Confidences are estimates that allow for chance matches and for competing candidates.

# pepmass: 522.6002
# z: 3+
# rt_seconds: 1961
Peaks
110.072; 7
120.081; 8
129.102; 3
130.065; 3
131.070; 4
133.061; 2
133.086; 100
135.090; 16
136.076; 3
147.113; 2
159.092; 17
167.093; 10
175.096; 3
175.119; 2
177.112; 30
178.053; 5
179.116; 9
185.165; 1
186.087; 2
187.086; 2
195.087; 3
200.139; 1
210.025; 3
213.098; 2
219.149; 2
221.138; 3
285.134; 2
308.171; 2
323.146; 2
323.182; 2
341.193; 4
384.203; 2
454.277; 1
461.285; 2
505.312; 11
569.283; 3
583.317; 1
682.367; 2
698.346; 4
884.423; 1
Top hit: VFHGQLWDELH(cam)K
Certainty: medium, 75%
Not ruled out: another sequence or form (very low, 25%)
Neutral mass: 1564.779 Da
Peak assignments: 147.11 is y1, 341.19 is y2, 454.28 is y3, 583.32 is y4, 698.35 is y5, 884.42 is y6, 384.20 is b3, 569.28 is b5, 682.37 is b6, 129.10 is y1-H2O, 323.18 is y2-H2O, 219.15 is a2, 110.07 is immonium H, 120.08 is immonium F, 159.09 is immonium W

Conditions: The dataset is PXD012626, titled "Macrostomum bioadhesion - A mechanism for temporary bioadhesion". The material is from Macrostomum lignano. Sample details: strain: DV1; material: adhesive footprints. Digestion protease: trypsin. How were the spectra acquired? On Q Exactive, using HCD.